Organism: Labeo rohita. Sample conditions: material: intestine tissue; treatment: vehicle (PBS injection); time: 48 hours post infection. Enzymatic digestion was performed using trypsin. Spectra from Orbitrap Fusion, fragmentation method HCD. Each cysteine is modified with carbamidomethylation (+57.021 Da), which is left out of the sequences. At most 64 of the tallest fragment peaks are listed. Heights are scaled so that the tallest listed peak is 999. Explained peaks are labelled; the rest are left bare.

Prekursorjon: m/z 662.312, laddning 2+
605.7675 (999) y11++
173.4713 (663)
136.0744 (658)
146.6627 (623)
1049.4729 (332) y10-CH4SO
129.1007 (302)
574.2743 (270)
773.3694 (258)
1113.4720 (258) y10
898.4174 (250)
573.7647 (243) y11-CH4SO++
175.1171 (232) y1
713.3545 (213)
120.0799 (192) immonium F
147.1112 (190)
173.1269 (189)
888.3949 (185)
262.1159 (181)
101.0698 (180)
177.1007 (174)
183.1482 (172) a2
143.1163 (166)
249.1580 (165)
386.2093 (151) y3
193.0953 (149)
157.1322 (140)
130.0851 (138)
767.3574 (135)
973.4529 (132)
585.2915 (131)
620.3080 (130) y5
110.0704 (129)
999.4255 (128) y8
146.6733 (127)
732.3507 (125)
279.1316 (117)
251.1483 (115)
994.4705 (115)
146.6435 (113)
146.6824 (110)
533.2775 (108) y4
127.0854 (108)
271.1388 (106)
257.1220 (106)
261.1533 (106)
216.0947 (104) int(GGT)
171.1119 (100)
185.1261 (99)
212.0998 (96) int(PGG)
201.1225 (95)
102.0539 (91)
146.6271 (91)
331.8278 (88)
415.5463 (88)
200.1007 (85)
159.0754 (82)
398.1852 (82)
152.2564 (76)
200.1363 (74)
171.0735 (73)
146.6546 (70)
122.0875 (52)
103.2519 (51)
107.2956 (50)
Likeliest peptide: LPGGTMM[+15.9949]SFPNR, toss-up / LPGGTM[+15.9949]MSFPNR, toss-up
These differ only in where the modification sits.
Precursor neutral mass: 1322.609 Da